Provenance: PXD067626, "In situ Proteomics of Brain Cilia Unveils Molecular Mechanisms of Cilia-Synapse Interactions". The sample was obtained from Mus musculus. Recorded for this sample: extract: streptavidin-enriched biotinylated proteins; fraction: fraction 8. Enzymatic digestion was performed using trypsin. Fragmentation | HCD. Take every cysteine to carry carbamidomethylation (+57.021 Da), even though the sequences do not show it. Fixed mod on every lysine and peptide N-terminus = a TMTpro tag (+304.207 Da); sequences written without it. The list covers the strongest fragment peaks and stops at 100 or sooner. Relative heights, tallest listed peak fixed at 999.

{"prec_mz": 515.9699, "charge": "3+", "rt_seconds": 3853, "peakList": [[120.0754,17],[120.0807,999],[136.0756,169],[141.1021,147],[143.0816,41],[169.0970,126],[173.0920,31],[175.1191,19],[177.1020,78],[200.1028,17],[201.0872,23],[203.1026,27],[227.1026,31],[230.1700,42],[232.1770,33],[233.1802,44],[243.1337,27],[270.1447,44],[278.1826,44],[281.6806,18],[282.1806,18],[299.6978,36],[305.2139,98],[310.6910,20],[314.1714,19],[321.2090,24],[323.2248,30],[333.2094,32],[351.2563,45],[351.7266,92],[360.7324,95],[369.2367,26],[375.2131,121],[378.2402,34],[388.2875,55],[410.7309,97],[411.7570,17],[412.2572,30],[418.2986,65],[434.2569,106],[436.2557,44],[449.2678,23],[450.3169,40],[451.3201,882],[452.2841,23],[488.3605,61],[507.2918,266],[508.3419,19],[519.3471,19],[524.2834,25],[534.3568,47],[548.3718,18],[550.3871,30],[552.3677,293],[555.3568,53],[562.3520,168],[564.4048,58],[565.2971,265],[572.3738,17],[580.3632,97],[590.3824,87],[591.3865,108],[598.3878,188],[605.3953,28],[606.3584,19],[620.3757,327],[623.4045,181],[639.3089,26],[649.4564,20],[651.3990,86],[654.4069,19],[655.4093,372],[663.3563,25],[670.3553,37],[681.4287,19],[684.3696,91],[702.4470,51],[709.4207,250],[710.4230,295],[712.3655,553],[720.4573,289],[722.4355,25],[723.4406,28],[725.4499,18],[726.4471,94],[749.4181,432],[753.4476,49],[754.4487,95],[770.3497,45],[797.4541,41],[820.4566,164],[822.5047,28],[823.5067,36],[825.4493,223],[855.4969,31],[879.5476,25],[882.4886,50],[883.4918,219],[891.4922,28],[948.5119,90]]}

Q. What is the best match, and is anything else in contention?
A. MAIEAAGFK, 99%

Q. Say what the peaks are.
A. 120.0807 -> imm(F), 451.3201 -> y1, 749.4181 -> b4, 655.4093 -> y3, 620.3757 -> b3, 507.2918 -> b2, 709.4207 -> y4-NH3, 598.3878 -> y2, 820.4566 -> b5, 305.2139 -> whole tag, 726.4471 -> y4, 948.5119 -> b7, 436.2557 -> b1, 143.0816 -> int. AA, 299.6978 -> y2^2, 173.0920 -> int. EA-CO, 891.4922 -> b6, 243.1337 -> int. IE, 201.0872 -> int. EA, 314.1714 -> int. AIE, 200.1028 -> int. AAG

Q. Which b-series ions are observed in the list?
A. b1, b2, b3, b4, b5, b6 and b7.